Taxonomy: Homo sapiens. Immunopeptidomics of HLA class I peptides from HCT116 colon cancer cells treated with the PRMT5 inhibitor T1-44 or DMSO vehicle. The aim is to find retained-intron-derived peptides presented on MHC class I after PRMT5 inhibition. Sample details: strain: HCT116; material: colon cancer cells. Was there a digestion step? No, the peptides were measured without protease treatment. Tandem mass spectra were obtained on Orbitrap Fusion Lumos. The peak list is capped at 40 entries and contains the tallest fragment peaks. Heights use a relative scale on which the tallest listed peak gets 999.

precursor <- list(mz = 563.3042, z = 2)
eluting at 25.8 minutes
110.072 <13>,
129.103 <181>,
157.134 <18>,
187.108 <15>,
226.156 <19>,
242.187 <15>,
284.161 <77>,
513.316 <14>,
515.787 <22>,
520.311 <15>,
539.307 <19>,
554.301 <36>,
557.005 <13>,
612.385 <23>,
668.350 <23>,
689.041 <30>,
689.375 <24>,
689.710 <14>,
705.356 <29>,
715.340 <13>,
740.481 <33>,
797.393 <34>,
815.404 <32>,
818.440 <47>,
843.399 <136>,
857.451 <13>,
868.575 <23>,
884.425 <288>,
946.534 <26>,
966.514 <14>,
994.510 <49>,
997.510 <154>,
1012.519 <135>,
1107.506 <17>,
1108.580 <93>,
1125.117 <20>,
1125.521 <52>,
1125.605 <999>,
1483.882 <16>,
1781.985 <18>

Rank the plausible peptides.
KLSEENRHL (0.99)

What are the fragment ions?
H immonium at 110.072, b2 at 242.187, y4 at 539.307, precursor-H2O++ at 554.301, y5 at 668.350, y6 at 797.393, b7 at 857.451, y7 at 884.425, a8 at 966.514, b8 at 994.510, y8 at 997.510, precursor at 1125.605

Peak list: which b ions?
b2, b7 and b8.

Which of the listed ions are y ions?
y4, y5, y6, y7 and y8.

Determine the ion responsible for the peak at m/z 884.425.
The ion observed at m/z 884.425 is y7. It represents the last 7 residues (SEENRHL), charge 1+.

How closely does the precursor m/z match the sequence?
The theoretical m/z is 563.3042, which gives an error of 0.0 ppm.